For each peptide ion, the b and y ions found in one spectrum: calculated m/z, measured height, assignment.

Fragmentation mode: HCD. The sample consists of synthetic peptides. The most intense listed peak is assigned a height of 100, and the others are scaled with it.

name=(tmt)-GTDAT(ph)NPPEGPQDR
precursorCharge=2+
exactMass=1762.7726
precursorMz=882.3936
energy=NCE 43
      Mass   Relative        Ion
   175.119       59.0        y1+
   287.192       14.0        b1+
   290.146        5.0        y2+
   388.239       10.0        b2+
   503.266      100.0        b3+
   515.257       12.0        y4+
   572.279       69.0        y5+
   574.303       15.0        b4+
   701.321        7.0        y6+
   798.374       13.0        y7+
   895.427       44.0        y8+
  1009.470       11.0        y9+

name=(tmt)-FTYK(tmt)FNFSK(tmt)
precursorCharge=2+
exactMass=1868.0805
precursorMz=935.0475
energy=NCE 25
      Mass   Relative        Ion
   376.276       72.0        y1+
   377.239       63.0        b1+
   463.308       47.0        y2+
   478.286       40.0        b2+
   610.376       35.0        y3+
   696.408       33.0       y7++
   724.419       61.0        y4+
   746.932      100.0       y8++
   871.488       79.0        y5+
   998.608       79.0        b4+
  1145.676       45.0        b5+
  1228.745       31.0        y6+
  1391.809       38.0        y7+
  1492.856       57.0        y8+
  1493.819       46.0        b8+

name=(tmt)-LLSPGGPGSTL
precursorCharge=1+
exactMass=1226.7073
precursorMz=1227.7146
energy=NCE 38
      Mass   Relative        Ion
   233.150        2.0        y2+
   320.182        1.0        y3+
   343.254      100.0        b1+
   456.338       80.0        b2+
   474.256       22.0        y5+
   531.277        9.0        y6+
   543.370       77.0        b3+
   588.299        3.0        y7+
   640.423        2.0        b4+
   685.352       25.0        y8+
   697.445       16.0        b5+
   754.466       15.0        b6+
   772.384        3.0        y9+
   908.540        3.0        b8+
   995.572        5.0        b9+
  1096.620        1.0       b10+

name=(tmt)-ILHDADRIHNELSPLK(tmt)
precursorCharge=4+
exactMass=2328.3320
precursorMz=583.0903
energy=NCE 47
      Mass   Relative        Ion
   293.710        6.0       y3++
   297.202       16.0       b3++
   343.254       84.0        b1+
   350.868        5.0      b7+++
   354.716       28.0       b4++
   376.276      100.0        y1+
   390.234        6.0       b5++
   434.249        3.0      b9+++
   447.748       10.0       b6++
   456.338       91.0        b2+
   472.263        3.0     b10+++
   489.360       64.0        y2+
   525.798       30.0       b7++
   582.340        5.0       b8++
   586.413       36.0        y3+
   593.397        7.0        b3+
   650.870        8.0       b9++
   673.445       13.0        y4+
   707.891        4.0      b10++
   772.413        1.0      b11++
   779.461        2.0        b5+
   894.488       11.0        b6+
  1050.589        1.0        b7+

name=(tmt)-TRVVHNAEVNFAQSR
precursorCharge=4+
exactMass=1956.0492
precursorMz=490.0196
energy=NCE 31
      Mass   Relative        Ion
   175.119        5.0        y1+
   262.151        9.0        y2+
   274.843        1.0      b5+++
   304.661        2.0       y5++
   312.857       20.0      b6+++
   336.536       15.0      b7+++
   379.551       23.0      b8+++
   390.210       37.0        y3+
   411.761       17.0       b5++
   412.573        3.0      b9+++
   450.588        6.0     b10+++
   461.247       44.0        y4+
   468.782       24.0       b6++
   499.611        2.0     b11+++
   504.301       23.0       b7++
   568.822      100.0       b8++
   608.315       28.0        y5+
   618.357       28.0       b9++
   675.378       55.0      b10++
   722.358       24.0        y6+
   748.912        4.0      b11++
   821.426        5.0        y7+
   950.469        2.0        y8+

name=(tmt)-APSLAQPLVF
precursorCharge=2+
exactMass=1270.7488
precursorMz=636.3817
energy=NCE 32
      Mass   Relative        Ion
   166.086        2.0        y1+
   265.155        5.0        y2+
   301.207        3.0        b1+
   475.292        6.0        y4+
   485.292        2.0        b3+
   598.376       22.0        b4+
   669.413       22.0        b5+
   797.472      100.0        b6+
  1007.609       10.0        b8+

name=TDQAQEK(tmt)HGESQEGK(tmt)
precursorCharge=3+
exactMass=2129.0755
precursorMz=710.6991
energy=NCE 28
      Mass   Relative        Ion
   345.140       23.0        b3+
   376.276       17.0        y1+
   433.297       56.0        y2+
   550.780       46.0       y8++
   562.340       48.0        y3+
   584.301       38.0       b8++
   612.812       26.0       b9++
   677.333      100.0      b10++
   690.398       29.0        y4+
   729.409       33.0       y9++
   777.430       69.0        y5+
   793.931       26.0      y10++
   849.400       30.0      b13++
   857.960       24.0      y11++
   893.478       42.0      y12++
   906.473       18.0        y6+
   963.494       98.0        y7+
  1030.537       26.0        b7+
  1100.553       36.0        y8+

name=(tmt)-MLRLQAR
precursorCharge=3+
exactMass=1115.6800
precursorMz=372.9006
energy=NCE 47
      Mass   Relative        Ion
   175.119      100.0        y1+
   246.156       27.0        y2+
   315.702       26.0       b3++
   322.204        2.0       y5++
   361.211       85.0        b1+
   374.215       22.0        y3+
   378.746        5.0       y6++
   474.295       23.0        b2+
   487.299       30.0        y4+

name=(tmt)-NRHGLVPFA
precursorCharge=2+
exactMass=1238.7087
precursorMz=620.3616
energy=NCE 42
      Mass   Relative        Ion
   237.123       61.0        y2+
   334.176       56.0        y3+
   344.213        9.0        b1+
   347.701       74.0       b4++
   404.243      100.0       b5++
   453.777       37.0       b6++
   500.314       25.0        b2+
   502.304       18.0       b7++
   694.395       11.0        b4+
   807.479       40.0        b5+
   906.547       18.0        b6+

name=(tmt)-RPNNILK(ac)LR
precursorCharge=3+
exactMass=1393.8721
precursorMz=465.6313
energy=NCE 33
      Mass   Relative        Ion
   175.119       50.0        y1+
   193.639        8.0       b1++
   229.658        2.0       y3++
   286.200        6.0       y4++
   288.203       15.0        y2+
   299.187        7.0       b3++
   356.209       28.0       b4++
   386.271        7.0        b1+
   412.751       22.0       b5++
   458.309       60.0        y3+
   469.293       53.0       b6++
   505.311        7.0       y8++
   554.345       94.0       b7++
   571.393      100.0        y4+
   610.887       30.0       b8++
   684.477       18.0        y5+
   798.520        8.0        y6+
   937.578        4.0        b6+
  1009.615        7.0        y8+
  1107.684        3.0        b7+